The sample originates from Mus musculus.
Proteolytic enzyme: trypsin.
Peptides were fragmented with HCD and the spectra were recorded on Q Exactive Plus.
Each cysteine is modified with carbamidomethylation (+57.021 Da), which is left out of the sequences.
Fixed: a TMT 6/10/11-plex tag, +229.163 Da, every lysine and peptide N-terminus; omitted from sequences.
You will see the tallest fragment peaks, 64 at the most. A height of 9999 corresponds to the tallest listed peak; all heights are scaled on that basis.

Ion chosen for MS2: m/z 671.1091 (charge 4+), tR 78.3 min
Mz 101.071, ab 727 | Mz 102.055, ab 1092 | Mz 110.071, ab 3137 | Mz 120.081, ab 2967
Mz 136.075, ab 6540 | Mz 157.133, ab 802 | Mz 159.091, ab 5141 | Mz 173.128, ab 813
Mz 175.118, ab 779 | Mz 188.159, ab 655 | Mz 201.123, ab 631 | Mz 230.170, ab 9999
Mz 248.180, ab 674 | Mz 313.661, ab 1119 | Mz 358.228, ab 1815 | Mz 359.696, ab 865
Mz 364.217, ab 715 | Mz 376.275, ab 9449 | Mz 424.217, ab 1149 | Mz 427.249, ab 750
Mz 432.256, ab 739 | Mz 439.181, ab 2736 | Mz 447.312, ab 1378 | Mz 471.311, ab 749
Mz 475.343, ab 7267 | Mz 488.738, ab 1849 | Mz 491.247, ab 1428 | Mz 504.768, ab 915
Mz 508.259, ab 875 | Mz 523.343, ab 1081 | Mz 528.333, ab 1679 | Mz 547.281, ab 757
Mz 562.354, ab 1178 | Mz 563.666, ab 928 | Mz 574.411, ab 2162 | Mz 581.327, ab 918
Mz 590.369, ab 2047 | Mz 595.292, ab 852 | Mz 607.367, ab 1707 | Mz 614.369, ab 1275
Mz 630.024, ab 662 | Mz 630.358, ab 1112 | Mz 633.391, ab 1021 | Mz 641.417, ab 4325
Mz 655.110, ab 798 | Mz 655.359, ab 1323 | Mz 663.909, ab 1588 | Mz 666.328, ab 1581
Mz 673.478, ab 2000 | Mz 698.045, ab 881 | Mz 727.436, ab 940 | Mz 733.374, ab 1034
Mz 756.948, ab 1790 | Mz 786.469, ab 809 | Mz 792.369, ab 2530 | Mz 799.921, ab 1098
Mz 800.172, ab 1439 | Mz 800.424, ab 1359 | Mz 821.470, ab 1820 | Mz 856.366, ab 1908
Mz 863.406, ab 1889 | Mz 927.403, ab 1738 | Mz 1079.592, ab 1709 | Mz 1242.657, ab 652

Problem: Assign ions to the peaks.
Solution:
m/z 376.275: y_1 +K
m/z 475.343: y_2 +V
m/z 590.369: y_3 +D
m/z 364.217: y_4 2+ +H
m/z 607.367: y_6 2+ +KE
m/z 663.909: y_7 2+ +L
m/z 756.948: y_8 2+ +W
m/z 821.470: y_9 2+ +E
m/z 491.247: b_2 +M[Oxidation]N
m/z 856.366: b_5 +YSD
m/z 927.403: b_6 +A
m/z 427.249: b_2-CH4SO
m/z 792.369: b_5-CH4SO
m/z 863.406: b_6-CH4SO
m/z 655.110: prec-CH4SO 4+
m/z 786.469: internal EWLK
m/z 102.055: E immonium
m/z 110.071: H immonium
m/z 136.075: Y immonium
m/z 159.091: W immonium
m/z 230.170: cleaved tag
m/z 655.359: prec-CH4SO 4+ 13C

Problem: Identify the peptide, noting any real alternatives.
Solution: M[Oxidation]NYSDAIEWLKEHDVK (very strong)

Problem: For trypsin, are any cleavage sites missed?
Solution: 1, after K11.

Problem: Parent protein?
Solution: Asparagine--tRNA ligase, cytoplasmic (Nars1, Q8BP47), residues 402 to 417.

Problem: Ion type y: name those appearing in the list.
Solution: y1, y2, y3, y4, y6, y7, y8 and y9.

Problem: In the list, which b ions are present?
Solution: b2, b5 and b6.